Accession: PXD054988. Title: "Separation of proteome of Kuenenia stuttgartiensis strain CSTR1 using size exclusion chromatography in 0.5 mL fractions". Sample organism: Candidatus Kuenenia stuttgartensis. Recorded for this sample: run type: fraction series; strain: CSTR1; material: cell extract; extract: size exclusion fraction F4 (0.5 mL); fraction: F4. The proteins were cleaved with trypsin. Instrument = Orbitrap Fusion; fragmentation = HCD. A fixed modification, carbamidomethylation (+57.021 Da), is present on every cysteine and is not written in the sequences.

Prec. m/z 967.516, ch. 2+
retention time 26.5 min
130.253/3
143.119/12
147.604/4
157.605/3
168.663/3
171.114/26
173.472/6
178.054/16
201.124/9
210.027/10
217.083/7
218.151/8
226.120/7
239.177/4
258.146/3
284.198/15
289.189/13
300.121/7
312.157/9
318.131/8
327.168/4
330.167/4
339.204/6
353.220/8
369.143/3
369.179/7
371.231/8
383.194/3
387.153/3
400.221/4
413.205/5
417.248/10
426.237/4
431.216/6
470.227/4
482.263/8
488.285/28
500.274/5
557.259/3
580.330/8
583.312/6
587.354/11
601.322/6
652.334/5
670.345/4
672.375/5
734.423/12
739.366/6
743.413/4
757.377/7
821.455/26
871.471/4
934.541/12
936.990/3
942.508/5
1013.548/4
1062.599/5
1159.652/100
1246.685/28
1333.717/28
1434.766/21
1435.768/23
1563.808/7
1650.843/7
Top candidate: AVLSETSSPQLSFVAQAAK
Posterior probability: 99%
Formula: C85H140N22O29; Bonds covered: 16 of 18; Protein: Deoxyhypusine synthase-like protein (dys-1, Q1Q3T5); Protein positions: 179-197
Annotation:
a2: 143.119
b2: 171.114
y2-NH3: 201.124
internal SE: 217.083
y2: 218.151
internal PQ: 226.120
b3: 284.198
y3: 289.189
internal SET-H2O: 300.121
internal LSE-H2O: 312.157
internal SET: 318.131
internal LSE: 330.167
internal PQL: 339.204
b4-H2O: 353.220
b4: 371.231
y4-NH3: 400.221
y4: 417.248
internal SPQL: 426.237
internal LSET: 431.216
b5-H2O: 482.263
y5: 488.285
b5: 500.274
y11++: 580.330
b6-H2O: 583.312
y6: 587.354
b6: 601.322
b7-H2O: 670.345
internal PQLSFV: 672.375
y7: 734.423
b8-H2O: 757.377
y8: 821.455
y9: 934.541
y10: 1062.599
y11: 1159.652
y12: 1246.685
y13: 1333.717
y14: 1434.766
y14 iso1: 1435.768
y15: 1563.808
y16: 1650.843